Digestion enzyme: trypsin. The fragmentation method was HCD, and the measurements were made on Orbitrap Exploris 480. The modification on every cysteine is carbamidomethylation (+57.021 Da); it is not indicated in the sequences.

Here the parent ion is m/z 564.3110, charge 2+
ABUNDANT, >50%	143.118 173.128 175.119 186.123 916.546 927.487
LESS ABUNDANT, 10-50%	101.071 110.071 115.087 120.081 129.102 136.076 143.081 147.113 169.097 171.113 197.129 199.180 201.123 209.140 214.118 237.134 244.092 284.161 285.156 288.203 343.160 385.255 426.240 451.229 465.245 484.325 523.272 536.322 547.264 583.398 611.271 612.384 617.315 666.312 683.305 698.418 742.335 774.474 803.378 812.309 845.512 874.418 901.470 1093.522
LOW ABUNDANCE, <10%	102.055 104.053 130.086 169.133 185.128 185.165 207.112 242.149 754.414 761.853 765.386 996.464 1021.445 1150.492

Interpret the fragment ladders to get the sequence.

Taking the precursor at m/z 564.3110 with its charge of 2+, we get a neutral mass of 1126.607 Da.

The y series goes from the C-terminus, and its starting value is water plus a proton (19.018):
y1 175.119: +156.101 = R
y2 288.203: +113.084 = L/I
y3 385.255: +97.052 = P
y4 484.325: +99.070 = V
y5 583.398: +99.073 = V
y6 698.418: +115.020 = D
y8 927.487: +229.069 = maybe D + N; order not shown
Last y -> MH+ (whole peptide): 200.13 = maybe L/I + S, or T + V; order not shown

Sequence with mass gaps: (200.13 Da)(229.069 Da)DVVPLR. Each L may be isoleucine.

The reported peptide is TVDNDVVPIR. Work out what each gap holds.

TV weighs 200.116, for the gap of 200.13.
DN weighs 229.070, for the gap of 229.069.
Total: 1126.598 Da calculated, 1126.607 Da from the precursor.

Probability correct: 90%
Labelled peaks: 173.128 is a2, 927.487 is y8, 175.119 is y1, 201.123 is b2, 385.255 is y3, 484.325 is y4, 583.398 is y5, 698.418 is y6, 288.203 is y2
Apparently also in the isolation window: AAVDQLPAIECPNHR (3+, m/z 564.28): 143.081 is b2, 242.149 is b3, 523.272 is y4, 683.305 is y5, 996.464 is y8, 1093.522 is y9